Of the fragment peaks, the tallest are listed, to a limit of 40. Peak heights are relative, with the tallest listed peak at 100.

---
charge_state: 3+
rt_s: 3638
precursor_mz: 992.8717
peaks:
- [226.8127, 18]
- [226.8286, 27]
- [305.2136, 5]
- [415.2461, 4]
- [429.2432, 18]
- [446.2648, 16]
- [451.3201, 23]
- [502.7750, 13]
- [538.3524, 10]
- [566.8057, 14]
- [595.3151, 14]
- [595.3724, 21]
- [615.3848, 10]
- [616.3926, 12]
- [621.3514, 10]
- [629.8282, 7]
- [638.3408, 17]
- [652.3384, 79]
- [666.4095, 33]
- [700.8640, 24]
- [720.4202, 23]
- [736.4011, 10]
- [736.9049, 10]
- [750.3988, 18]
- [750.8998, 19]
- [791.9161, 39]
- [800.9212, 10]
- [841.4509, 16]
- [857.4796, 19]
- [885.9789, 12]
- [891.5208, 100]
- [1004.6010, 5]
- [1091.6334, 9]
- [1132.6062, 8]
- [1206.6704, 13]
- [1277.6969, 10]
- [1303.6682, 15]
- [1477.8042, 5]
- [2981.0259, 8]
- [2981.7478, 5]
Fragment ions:
| m/z | ion |
|---|---|
| 451.3201 | y1 +K(+304.21) |
| 538.3524 | y2 +S |
| 595.3724 | y3 +G |
| 666.4095 | y4 +A |
| 891.5208 | y6 +PQ |
| 446.2648 | y6++ |
| 1004.6010 | y7 +I |
| 1091.6334 | y8 +S |
| 1206.6704 | y9 +N(+0.98) |
| 1277.6969 | y10 +A |
| 1477.8042 | y12 +TV |
| 621.3514 | b3 +(+304.21)-SQT |
| 720.4202 | b4 +V |
| 857.4796 | b5 +H |
| 429.2432 | b5++ |
| 502.7750 | b6++ +F |
| 1132.6062 | b7 +Q |
| 566.8057 | b7++ |
| 595.3151 | b8++ +G |
| 1303.6682 | b9 +N |
| 652.3384 | b9++ |
| 700.8640 | b10++ +P |
| 750.3988 | b11++ +V |
| 800.9212 | b12++ +T |
| 885.9789 | b14++ +VA |
| 791.9161 | b12-H2O++ |
| 841.4509 | b13-H2O++ |
| 305.2136 | intact tag |
| 750.8998 | b11++ M+1 |
Peptide: (+304.21)-SQTVHFQGNPVTVAN(+0.98)SIPQAGSK(+304.21) - 99%
Calculated mass: 2975.5962 Da; Cleavages seen: 19 of 22

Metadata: Protein cleavage by trypsin. The spectra were recorded on Orbitrap Fusion Lumos.